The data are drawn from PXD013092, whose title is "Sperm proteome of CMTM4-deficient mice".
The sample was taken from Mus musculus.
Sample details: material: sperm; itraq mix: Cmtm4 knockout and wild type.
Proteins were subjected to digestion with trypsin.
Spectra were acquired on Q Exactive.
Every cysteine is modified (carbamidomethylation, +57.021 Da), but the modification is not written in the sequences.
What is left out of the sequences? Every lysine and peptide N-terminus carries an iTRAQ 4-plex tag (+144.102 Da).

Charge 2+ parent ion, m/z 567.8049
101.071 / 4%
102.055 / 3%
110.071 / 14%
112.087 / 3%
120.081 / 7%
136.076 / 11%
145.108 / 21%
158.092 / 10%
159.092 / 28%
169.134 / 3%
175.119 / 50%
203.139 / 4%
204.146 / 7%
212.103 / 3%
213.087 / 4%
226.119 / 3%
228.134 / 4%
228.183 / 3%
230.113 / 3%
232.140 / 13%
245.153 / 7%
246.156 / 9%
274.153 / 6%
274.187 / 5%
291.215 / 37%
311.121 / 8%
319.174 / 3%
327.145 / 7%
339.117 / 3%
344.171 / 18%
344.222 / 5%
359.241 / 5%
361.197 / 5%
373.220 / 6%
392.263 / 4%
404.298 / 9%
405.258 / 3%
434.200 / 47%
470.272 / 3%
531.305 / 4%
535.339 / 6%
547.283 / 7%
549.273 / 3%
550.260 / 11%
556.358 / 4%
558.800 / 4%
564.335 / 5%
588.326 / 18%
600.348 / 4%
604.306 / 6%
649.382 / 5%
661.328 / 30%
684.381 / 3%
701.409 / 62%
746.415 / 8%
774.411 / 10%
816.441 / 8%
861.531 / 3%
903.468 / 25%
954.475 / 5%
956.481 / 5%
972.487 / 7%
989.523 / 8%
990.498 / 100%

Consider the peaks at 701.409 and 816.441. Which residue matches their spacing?
The interval measures 115.032 and matches aspartate (D), residue mass 115.027.

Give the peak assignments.
m/z 175.119: y1
m/z 361.197: y2
m/z 531.305: y4
m/z 588.326: y5
m/z 701.409: y6
m/z 816.441: y7
m/z 903.468: y8
m/z 232.140: b1
m/z 319.174: b2
m/z 434.200: b3
m/z 547.283: b4
m/z 604.306: b5
m/z 661.328: b6
m/z 774.411: b7
m/z 158.092: y1-17
m/z 344.171: y2-17
m/z 684.381: y6-17
m/z 204.146: a1
m/z 746.415: a7
m/z 558.800: parent-18^2
m/z 228.134: int LGG
m/z 112.087: R-17 immonium
m/z 159.092: W immonium
m/z 145.108: whole tag

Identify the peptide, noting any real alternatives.
SSDLGGLWR (prob. 0.99)

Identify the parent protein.
Flavin-containing monooxygenase 1 (Fmo1, P50285), residues 34 to 42.

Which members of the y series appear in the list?
y1, y2, y4, y5, y6, y7 and y8.

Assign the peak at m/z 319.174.
The ion at m/z 319.174 is b2, corresponding to the first 2 residues (SS), charge 1+.

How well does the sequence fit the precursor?
Taking 567.8048 as the calculated m/z, the error equals +0.1 ppm.